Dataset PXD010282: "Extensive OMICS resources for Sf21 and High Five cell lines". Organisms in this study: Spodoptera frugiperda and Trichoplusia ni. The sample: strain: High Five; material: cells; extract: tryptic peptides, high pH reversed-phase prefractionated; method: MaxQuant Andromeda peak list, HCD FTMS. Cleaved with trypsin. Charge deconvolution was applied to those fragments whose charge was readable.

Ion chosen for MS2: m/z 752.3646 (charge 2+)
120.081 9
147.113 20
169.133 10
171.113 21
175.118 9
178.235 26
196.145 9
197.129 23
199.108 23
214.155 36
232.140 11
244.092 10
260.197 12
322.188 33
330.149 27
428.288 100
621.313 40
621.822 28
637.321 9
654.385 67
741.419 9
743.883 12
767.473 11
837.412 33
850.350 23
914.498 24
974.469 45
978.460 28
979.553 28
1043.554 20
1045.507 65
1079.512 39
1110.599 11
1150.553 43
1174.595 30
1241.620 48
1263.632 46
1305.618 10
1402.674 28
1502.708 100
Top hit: TPMMEM(ox)LPEPAIK
Estimated confidence: 99%
Modified residues: oxidation on M6
Chemical formula: C65H110N14O20S3
Calculated mass: 1502.7183 Da
Error: -2.4 ppm
Share of listed intensity explained: 42%
Bond coverage: 10 of 12
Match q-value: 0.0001
Neutral mass: 1502.715 Da
Order not shown by the fragments: P8-E9, P10-A11
Assignments: {"428.288": "y4", "654.385": "y6", "1241.620": "y11-CH4SO", "1174.595": "y10", "979.553": "y9-CH4SO", "1402.674": "y12", "330.149": "b3", "914.498": "y8", "850.350": "b7", "199.108": "b2", "171.113": "a2", "147.113": "y1", "1043.554": "y9", "260.197": "y2", "767.473": "y7", "1305.618": "y11"}